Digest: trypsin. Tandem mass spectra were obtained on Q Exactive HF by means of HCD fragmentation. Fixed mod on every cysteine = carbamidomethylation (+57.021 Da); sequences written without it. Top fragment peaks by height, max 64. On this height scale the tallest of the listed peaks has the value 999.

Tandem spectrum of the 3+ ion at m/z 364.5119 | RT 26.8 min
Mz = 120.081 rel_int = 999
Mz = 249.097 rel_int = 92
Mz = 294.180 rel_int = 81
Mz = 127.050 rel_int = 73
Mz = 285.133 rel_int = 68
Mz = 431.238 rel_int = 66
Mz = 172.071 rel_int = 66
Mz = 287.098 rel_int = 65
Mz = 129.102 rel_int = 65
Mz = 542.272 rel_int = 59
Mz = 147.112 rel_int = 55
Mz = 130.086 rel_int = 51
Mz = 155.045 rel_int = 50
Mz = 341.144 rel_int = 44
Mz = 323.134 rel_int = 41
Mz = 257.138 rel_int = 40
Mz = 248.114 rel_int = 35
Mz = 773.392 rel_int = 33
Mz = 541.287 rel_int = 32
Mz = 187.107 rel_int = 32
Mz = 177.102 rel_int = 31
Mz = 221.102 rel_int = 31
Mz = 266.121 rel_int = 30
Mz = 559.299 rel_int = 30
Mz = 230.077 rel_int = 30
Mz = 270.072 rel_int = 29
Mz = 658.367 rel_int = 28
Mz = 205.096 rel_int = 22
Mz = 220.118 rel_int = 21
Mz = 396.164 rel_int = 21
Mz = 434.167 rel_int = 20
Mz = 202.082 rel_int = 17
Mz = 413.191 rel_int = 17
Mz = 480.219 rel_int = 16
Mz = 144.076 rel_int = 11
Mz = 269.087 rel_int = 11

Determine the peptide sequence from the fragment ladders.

Precursor m/z = 364.5119, charge = 3+, neutral mass = 1090.514 Da.

y ladder as read from the C-terminus, with water plus a proton (19.018) as the base:
y1 147.112: +128.094 = K
y2 294.180: +147.068 = F
y3 431.238: +137.058 = H
y4 559.299: +128.061 = Q
y5 658.367: +99.068 = V
y6 773.392: +115.025 = D
Last y ion to MH+: 318.13 = unidentified residues

b series (read from the N-terminus; start 1.007, a proton):
b2 205.096: +204.089 = possibly F + G
b4 434.167: +229.071 = possibly D + N

Given the precursor mass, the b ion at 205.096 and the y ion at 773.392 break bonds that are 114.04 apart: N

Together the steps give [204.089 Da]NDVQHFK, with each open stretch written as its mass.

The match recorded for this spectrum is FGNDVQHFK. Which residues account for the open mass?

The gap of 204.089 is FG, calculated 204.090.
Calculated mass 1090.520 Da; observed 1090.514 Da.

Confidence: near certain
Fragment ions: y1 = 147.112, y2 = 294.180, y3 = 431.238, y4 = 559.299, y5 = 658.367, y6 = 773.392, b2 = 205.096, b4 = 434.167, y1-H2O = 129.102, y1-NH3 = 130.086, y4-H2O = 541.287, y4-NH3 = 542.272, a2 = 177.102, int GN-CO = 144.076, int GN = 172.071, int ND-CO = 202.082, int ND = 230.077, int HF-CO = 257.138, int QH = 266.121, int HF = 285.133, int GND = 287.098, int QHF = 413.191, int DVQH = 480.219, immonium F = 120.081